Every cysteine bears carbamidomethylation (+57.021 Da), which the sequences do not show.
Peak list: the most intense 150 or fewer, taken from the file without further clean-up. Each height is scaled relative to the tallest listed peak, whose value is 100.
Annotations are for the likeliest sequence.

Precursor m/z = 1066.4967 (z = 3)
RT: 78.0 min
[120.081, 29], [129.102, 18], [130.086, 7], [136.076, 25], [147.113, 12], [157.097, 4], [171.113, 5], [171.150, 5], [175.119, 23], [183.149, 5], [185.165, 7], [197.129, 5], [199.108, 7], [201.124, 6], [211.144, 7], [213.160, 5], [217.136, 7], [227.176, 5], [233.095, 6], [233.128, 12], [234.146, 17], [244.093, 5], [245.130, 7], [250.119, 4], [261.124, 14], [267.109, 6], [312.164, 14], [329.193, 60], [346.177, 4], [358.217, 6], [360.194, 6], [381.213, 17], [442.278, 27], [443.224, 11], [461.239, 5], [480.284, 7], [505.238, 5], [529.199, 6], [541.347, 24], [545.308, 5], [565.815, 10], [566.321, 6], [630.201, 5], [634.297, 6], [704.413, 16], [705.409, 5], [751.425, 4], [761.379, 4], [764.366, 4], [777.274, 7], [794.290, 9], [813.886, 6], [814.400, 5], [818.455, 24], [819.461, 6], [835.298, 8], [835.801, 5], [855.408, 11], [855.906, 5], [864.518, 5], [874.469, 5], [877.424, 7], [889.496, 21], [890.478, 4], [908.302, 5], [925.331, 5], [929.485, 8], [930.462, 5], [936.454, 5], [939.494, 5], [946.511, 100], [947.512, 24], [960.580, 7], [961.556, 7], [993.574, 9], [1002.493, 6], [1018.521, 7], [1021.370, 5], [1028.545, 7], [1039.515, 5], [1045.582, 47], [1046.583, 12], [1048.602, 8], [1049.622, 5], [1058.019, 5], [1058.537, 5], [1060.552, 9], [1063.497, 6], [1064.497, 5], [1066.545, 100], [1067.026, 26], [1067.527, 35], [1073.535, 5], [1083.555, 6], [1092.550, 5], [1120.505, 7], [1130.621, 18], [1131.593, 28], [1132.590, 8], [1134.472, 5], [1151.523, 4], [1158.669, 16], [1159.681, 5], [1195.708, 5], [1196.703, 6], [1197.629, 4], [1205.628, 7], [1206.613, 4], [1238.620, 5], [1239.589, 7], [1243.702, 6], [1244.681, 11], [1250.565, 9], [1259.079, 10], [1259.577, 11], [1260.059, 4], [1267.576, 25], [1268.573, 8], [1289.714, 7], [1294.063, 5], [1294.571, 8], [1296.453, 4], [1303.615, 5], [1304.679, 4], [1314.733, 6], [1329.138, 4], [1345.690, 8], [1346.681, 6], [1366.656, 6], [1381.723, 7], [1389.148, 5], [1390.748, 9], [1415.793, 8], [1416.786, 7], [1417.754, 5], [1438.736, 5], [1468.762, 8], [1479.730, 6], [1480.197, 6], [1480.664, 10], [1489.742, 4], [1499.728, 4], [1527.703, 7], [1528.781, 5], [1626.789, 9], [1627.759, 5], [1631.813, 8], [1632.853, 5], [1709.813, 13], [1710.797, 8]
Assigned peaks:
120.081,immonium F
129.102,y1-H2O
1130.621,y10
234.146,y2
381.213,y3
147.113,y1
565.815,y10 2+
993.574,y9
1294.571,b23-H2O 2+ iso1
130.086,y1-NH3
480.284,y4
566.321,y10 2+ iso1
1243.702,y11
529.199,b4
1294.063,b23-H2O 2+
864.518,y8
751.425,y7
Putative peptide: FDEHMENDFDTSNALTSIHEIASIVFSK, probability 90%
PTMs: none | Calculated mass: 3196.4659 Da | Bond coverage: 10 of 27 | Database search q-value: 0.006 | Observed mass: 3196.468 Da | Order not shown by the fragments: F1-H4, M5-S17, A22-I24
Probably co-isolated: SSQDDNFMILVPMFHVHQWGFPYVTMLVGANYVLPGR [z=4] - y1 175.119, y3 329.193, y4 442.278, y5 541.347, y6 704.413, b7 794.290, y7 818.455, y8 889.496, b8 925.331, y9 946.511, y10 1045.582, y11 1158.669, b11 1250.565, y13 1390.748

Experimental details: Experimental condition: organism: Metallosphaera javensis; material: whole cells; treatment: none (host monoculture). Proteins were cut into peptides with trypsin. Instrument = Orbitrap Exploris 480; fragmentation = HCD.